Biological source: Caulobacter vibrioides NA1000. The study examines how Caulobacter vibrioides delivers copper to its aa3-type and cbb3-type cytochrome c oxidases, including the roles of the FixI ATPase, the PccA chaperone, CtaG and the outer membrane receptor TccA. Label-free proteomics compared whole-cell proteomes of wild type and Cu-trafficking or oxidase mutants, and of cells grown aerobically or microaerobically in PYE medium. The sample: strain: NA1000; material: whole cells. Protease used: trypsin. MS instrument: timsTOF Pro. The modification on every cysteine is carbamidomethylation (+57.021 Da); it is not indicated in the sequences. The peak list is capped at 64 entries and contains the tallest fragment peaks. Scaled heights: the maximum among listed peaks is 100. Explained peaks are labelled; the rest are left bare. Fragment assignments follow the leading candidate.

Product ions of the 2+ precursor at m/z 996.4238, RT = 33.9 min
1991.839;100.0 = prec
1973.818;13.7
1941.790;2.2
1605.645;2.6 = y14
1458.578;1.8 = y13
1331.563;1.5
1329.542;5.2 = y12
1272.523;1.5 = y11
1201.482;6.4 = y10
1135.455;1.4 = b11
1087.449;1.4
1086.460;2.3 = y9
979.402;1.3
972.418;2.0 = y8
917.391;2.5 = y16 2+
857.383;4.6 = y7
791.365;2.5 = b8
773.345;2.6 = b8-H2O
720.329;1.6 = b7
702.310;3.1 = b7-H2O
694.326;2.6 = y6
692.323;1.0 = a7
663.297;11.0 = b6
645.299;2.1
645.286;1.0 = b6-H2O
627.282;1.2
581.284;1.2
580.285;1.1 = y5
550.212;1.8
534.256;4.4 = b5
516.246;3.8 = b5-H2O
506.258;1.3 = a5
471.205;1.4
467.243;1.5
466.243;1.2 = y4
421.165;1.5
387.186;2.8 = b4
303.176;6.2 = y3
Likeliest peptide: TGLDFEGADNDYNNYGAR
Confidence in the match: near certain, 99%
Other candidates: nothing close
Modifications: none | Molecular formula: C84H118N24O33 | Calculated monoisotopic mass: 1990.8293 Da | Mass error: +1.9 ppm | Protein match: TonB-dependent receptor (CCNA_00858, A0A0H3C6P3) | Protein positions: 385-402 | Protein's organism: Caulobacter vibrioides | Precursor neutral mass: 1990.833 Da